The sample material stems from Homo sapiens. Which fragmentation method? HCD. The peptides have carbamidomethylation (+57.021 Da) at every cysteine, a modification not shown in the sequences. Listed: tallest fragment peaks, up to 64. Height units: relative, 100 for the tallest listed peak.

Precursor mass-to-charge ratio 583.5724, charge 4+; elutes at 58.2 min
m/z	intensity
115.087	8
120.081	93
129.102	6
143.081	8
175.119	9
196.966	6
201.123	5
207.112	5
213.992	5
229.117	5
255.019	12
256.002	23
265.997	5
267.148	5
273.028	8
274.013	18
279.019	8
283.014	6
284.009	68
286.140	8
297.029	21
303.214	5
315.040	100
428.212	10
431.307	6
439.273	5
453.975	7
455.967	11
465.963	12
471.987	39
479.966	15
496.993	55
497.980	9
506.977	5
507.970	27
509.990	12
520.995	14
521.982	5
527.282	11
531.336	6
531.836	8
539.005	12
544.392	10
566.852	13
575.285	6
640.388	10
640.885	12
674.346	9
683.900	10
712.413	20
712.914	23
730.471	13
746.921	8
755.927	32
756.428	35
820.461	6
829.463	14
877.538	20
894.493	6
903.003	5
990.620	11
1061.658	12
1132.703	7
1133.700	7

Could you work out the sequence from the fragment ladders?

The precursor, m/z 583.5724 with charge state 4+, has neutral mass 2330.260 Da.

Starting from water plus a proton (19.018), the y series reads from the C-terminus:
y1 175.119: +156.101 = R
y2 303.214: +128.095 = K
y3 431.307: +128.093 = K
y4 544.392: +113.085 = L/I
y5 730.471: +186.079 = W
y6 877.538: +147.067 = F
y7 990.620: +113.082 = L/I
y8 1061.658: +71.038 = A
y9 1132.703: +71.045 = A
From the last y ion to the whole peptide (MH+): 1198.56 = an open gap

Start at 1.007 (a proton) and follow the b series from the N-terminus:
b2 143.081: +142.074 = perhaps A + A
b? 428.212: +285.131 = a gap (could be E + R, or V + W, in either order)
b? 527.282: +99.070 = V
b? 674.346: +147.064 = F

Across the two ladders, b 674.346 to the complement of y 1132.703: 525.23 = an open gap

Partial sequence: {142.074}{285.131}VF{525.23}AALFWLKKR. Leu and Ile weigh the same, so both are written L.

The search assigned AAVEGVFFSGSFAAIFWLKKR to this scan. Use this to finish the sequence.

- AA: calculated 142.074, observed 142.074
- VEG: calculated 285.132, observed 285.131
- FSGSF: calculated 525.222, observed 525.23
Total: 2330.258 Da calculated, 2330.260 Da from the precursor.

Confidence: high
Peak annotations:
m/z 115.087: a2
m/z 120.081: imm. F
m/z 143.081: b2
m/z 175.119: y1
m/z 286.140: internal-VEG
m/z 303.214: y2
m/z 428.212: b5
m/z 431.307: y3
m/z 439.273: y6++
m/z 527.282: b6
m/z 531.336: y8++
m/z 531.836: y8++ 13C
m/z 544.392: y4
m/z 566.852: y9++
m/z 640.388: y10++
m/z 640.885: y10++ 13C
m/z 674.346: b7
m/z 683.900: y11++
m/z 712.413: y12++
m/z 712.914: y12++ 13C
m/z 730.471: y5
m/z 746.921: y13-H2O++
m/z 755.927: y13++
m/z 756.428: y13++ 13C
m/z 820.461: y14-H2O++
m/z 829.463: y14++
m/z 877.538: y6
m/z 894.493: y15-NH3++
m/z 903.003: y15++
m/z 990.620: y7
m/z 1061.658: y8
m/z 1132.703: y9
m/z 1133.700: y9 13C